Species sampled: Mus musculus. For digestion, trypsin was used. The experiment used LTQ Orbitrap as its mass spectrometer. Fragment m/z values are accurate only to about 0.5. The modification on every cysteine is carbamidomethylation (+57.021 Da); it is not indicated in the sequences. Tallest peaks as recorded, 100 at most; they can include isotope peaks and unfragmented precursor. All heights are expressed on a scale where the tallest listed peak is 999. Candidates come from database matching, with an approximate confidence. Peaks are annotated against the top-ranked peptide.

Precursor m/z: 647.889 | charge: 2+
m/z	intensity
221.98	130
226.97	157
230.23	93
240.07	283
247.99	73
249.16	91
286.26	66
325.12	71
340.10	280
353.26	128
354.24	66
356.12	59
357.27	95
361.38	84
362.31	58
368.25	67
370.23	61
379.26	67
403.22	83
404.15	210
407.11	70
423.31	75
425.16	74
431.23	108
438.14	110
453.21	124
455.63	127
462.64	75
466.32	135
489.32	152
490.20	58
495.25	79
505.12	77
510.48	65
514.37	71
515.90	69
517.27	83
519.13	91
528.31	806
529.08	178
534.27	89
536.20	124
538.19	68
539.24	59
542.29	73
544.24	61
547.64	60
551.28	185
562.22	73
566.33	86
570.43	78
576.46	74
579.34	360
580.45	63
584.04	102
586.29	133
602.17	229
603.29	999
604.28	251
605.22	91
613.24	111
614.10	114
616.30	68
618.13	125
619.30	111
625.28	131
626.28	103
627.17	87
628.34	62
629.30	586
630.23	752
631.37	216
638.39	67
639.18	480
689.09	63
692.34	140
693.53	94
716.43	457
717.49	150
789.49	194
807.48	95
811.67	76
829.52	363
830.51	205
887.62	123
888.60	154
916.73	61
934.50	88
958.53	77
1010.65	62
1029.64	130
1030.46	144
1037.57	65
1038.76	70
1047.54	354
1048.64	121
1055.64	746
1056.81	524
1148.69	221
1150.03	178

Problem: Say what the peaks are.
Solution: 247.99 = y2; 489.32 = y4; 603.29 = y5; 716.43 = y6; 829.52 = y7; 958.53 = y8; 1055.64 = y9; 528.31 = y9^2; 240.07 = b2; 466.32 = b4; 579.34 = b5; 692.34 = b6; 934.50 = b8; 1047.54 = b9; 1148.69 = b10; 586.29 = y5-NH3; 1037.57 = y9-H2O; 562.22 = b5-NH3; 1029.64 = b9-H2O; 438.14 = a4; 551.28 = a5; 639.18 = p-H2O^2; 490.20 = y4 isotope; 580.45 = b5 isotope; 604.28 = y5 isotope; 717.49 = y6 isotope; 830.51 = y7 isotope; 1048.64 = b9 isotope; 1056.81 = y9 isotope

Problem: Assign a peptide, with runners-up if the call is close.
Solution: (pyro)-QKPELLNKITK
Probability correct: 99%

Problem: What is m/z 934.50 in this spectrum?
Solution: m/z 934.50: b8, the first 8 residues (QKPELLNK), charge 1+.

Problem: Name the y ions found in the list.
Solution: y2, y4, y5, y6, y7, y8 and y9.

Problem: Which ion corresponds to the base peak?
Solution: m/z 603.29 represents y5, namely the last 5 residues (NKITK), charge 1+.

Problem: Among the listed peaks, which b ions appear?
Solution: b2, b4, b5, b6, b8, b9 and b10.